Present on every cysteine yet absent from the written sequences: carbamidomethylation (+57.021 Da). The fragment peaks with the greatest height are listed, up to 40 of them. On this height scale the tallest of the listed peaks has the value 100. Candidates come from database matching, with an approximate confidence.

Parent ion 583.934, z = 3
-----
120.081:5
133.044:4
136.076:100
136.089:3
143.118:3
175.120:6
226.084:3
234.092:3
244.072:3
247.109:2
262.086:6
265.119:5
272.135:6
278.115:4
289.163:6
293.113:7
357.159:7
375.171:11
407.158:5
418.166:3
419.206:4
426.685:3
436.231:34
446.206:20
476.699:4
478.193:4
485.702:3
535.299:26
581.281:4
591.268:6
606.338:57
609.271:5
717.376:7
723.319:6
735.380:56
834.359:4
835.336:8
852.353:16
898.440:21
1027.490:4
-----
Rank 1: CTIAYNEYEAVFNR
Estimated probability: 0.99
Elemental formula: C77H112N20O25S
Calculated mass: 1748.7828 Da
Matched intensity: 93%
Protein: DNA, SC005 (AO090005000386, Q2USK9)
Protein's organism: Aspergillus oryzae
Precursor neutral mass: 1748.780 Da
Residues whose order the peaks leave open: C1-T2
Peak annotations: y1 175.120 | y2 289.163 | y3 436.231 | y4 535.299 | y5 606.338 | y6 735.380 | y7 898.440 | y8 1027.490 | b2 262.086 | b3 375.171 | b4 446.206 | b5 609.271 | b6 723.319 | b7 852.353 | y2-17 272.135 | y3-17 419.206 | y6-18 717.376 | b3-18 357.159 | b7-17 835.336 | a1 133.044 | a2 234.092 | a5 581.281 | int EY-28 265.119 | int YN 278.115 | int EY 293.113 | int YNE 407.158 | int AYNE 478.193 | immonium F 120.081 | immonium Y 136.076

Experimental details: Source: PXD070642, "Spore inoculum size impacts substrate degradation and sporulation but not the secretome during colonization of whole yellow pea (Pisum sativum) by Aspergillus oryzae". The study's record names Lathyrus oleraceus and Aspergillus oryzae RIB40. Recorded for this sample: material: aqueous extract of colonized pea; time: 7 days; medium: whole yellow pea (solid-state fermentation). The proteins underwent trypsin digestion. Instrument | Orbitrap Exploris 480.